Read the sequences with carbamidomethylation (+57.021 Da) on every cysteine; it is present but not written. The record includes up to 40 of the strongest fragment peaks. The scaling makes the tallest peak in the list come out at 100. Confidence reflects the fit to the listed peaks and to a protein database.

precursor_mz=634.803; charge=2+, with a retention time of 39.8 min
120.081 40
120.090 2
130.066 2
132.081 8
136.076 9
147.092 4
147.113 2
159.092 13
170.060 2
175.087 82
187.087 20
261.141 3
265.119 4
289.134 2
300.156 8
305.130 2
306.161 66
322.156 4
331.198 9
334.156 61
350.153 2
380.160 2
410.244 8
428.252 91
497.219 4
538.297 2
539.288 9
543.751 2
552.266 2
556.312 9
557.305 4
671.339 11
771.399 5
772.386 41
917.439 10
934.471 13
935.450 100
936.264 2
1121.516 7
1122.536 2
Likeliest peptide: FWYTN(deam)QPPSK - 0.98
Modified residues: deamidation on N5
Molecular formula: C61H81N13O17
Protein match: Transmembrane protein 182 (TMEM182, Q6ZP80)
Residues: 75-84
Measured neutral mass: 1267.591 Da
Peak assignments: immonium F 120.081 | immonium Y 136.076 | y1 147.113 | immonium W 159.092 | internal YT 265.119 | a2 306.161 | internal WY-CO 322.156 | y3 331.198 | b2 334.156 | internal WY 350.153 | y4-H2O 410.244 | y4 428.252 | b3 497.219 | y5-H2O 538.297 | y5-NH3 539.288 | y9-H2O²⁺ 552.266 | y5 556.312 | y6 671.339 | y7 772.386 | y8-H2O 917.439 | y8 935.450

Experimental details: The sample analysed here came from Homo sapiens. Peptides were produced with trypsin as the protease. Peptide fragmentation: HCD.